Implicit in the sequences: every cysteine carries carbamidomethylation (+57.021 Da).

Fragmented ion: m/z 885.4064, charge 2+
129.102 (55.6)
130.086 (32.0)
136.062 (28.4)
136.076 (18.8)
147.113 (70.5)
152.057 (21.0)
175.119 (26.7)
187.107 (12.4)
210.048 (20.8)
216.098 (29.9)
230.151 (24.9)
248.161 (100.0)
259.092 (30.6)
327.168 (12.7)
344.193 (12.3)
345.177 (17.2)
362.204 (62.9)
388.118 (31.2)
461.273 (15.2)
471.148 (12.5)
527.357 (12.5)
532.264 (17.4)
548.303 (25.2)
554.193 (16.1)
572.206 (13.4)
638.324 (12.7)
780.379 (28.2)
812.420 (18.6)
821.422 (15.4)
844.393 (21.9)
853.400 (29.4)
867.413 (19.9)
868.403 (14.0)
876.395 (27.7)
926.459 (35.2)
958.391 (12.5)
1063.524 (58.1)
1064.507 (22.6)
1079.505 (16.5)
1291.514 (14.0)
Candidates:
* EEM[Oxidation]TTVHNTYSVNTK 99%
Modifications: oxidation on M3
Formula: C73H116N20O29S
Theoretical neutral mass: 1768.7938 Da
Matched intensity: 68%
Bonds covered: 9 of 14
Order taken from the database: M3-V6, T9-Y10
Fragment matches: y1-H2O = 129.102, y1-NH3 = 130.086, immonium Y = 136.076, y1 = 147.113, internal SV = 187.107, internal NT = 216.098, y2-H2O = 230.151, y2 = 248.161, b2 = 259.092, y3-H2O = 344.193, y3-NH3 = 345.177, y3 = 362.204, b3-H2O = 388.118, y4 = 461.273, y9²⁺ = 532.264, y5 = 548.303, y7 = 812.420, prec-H2O²⁺ = 876.395, y8 = 926.459, b8 = 958.391, y9 = 1063.524, b11-H2O = 1291.514

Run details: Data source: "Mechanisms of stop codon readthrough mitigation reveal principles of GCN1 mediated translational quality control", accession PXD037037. The study covers Caenorhabditis elegans and Homo sapiens. The sample was digested using trypsin. Acquisition: HCD on Q Exactive HF.